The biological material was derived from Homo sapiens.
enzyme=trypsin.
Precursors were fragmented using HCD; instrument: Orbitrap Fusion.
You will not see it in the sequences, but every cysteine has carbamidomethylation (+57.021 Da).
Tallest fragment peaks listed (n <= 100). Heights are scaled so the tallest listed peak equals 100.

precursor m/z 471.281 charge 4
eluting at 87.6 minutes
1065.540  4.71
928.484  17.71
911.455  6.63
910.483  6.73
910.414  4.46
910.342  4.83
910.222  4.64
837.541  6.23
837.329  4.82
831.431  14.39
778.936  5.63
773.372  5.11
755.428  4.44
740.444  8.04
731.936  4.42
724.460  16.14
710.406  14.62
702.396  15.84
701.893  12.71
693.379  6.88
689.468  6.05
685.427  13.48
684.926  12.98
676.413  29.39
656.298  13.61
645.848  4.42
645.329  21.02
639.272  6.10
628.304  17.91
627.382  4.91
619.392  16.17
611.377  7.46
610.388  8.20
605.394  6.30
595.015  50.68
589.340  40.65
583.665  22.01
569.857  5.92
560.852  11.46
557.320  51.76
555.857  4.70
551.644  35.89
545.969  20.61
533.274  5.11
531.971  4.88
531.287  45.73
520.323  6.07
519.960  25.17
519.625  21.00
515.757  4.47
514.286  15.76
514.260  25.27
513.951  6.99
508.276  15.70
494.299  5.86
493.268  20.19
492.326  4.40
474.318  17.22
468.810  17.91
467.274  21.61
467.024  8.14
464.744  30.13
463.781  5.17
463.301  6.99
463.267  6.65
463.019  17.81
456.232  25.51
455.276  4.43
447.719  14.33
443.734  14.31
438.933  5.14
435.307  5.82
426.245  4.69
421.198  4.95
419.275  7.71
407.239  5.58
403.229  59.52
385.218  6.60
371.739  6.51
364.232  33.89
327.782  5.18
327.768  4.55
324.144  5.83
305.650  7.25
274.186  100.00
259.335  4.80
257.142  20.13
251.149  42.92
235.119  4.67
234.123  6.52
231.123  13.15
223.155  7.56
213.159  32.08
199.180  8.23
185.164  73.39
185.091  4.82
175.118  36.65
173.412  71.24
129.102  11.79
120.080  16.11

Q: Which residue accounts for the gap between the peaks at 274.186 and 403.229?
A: Spacing 129.043 -> glutamate (E), residue mass 129.043.

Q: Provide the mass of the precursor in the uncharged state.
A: Subtract 1.00728 from the m/z and multiply the result by 4: 1881.095 Da.

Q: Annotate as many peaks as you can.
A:
| m/z | ion |
|---|---|
| 175.118 | y1 |
| 274.186 | y2 |
| 403.229 | y3 |
| 531.287 | y4 |
| 645.329 | y5 |
| 831.431 | y7 |
| 928.484 | y8 |
| 464.744 | y8^2 |
| 1065.540 | y9 |
| 533.274 | y9^2 |
| 710.406 | y12^2 |
| 778.936 | y13^2 |
| 519.625 | y13^3 |
| 557.320 | y14^3 |
| 595.015 | y15^3 |
| 213.159 | b2 |
| 463.301 | b4 |
| 689.468 | b6 |
| 569.857 | b10^2 |
| 619.392 | b11^2 |
| 676.413 | b12^2 |
| 740.444 | b13^2 |
| 385.218 | y3-H2O |
| 514.260 | y4-NH3 |
| 257.142 | y4-H2O^2 |
| 628.304 | y5-NH3 |
| 911.455 | y8-NH3 |
| 456.232 | y8-NH3^2 |
| 701.893 | y12-NH3^2 |
| 468.810 | b8-H2O^2 |
| 560.852 | b10-H2O^2 |
| 610.388 | b11-H2O^2 |
| 185.164 | a2 |
| 435.307 | a4 |
| 467.024 | precursor-NH3^4 |
| 185.091 | int(PS) |
| 223.155 | int(LH-CO) |
| 235.119 | int(HP) |
| 251.149 | int(LH) |
| 364.232 | int(LLH) |
| 492.326 | int(HLLK) |
| 519.960 | y13^3 M+1 |
| 702.396 | y12-NH3^2 M+1 |

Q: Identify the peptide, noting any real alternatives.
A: VLLHLLKHPSVNQEVR (prob. 99%)